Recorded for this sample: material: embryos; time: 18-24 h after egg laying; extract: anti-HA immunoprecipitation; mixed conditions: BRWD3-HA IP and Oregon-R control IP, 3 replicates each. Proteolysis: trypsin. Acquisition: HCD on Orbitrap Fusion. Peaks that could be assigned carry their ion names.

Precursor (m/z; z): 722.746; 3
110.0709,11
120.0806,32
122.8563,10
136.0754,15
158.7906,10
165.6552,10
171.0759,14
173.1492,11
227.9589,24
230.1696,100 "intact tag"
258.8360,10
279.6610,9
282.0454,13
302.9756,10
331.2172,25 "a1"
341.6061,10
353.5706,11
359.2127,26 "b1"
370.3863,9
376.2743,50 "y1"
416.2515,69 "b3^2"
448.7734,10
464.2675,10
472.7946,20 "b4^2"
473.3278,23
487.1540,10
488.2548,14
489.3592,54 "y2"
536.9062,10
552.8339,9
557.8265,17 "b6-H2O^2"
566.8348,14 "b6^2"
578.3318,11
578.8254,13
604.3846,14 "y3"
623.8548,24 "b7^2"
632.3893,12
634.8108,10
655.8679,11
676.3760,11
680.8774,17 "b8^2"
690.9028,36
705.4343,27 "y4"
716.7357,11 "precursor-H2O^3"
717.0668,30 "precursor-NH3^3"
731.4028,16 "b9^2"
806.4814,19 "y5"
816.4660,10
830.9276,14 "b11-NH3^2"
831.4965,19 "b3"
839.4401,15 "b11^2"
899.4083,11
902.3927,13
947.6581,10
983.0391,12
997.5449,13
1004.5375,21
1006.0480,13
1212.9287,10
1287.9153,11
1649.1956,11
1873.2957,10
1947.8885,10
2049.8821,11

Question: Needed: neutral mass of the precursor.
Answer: It is 2165.216 Da, since (m/z − 1.00728) × 3 gives that value.

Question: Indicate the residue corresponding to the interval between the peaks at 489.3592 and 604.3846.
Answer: Observed 115.0254, residue mass 115.0269, matched to aspartate (D).

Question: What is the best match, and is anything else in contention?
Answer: [TMT6plex]-EK[TMT6plex]DITSNNTTDLK[TMT6plex]
Match confidence: 0.99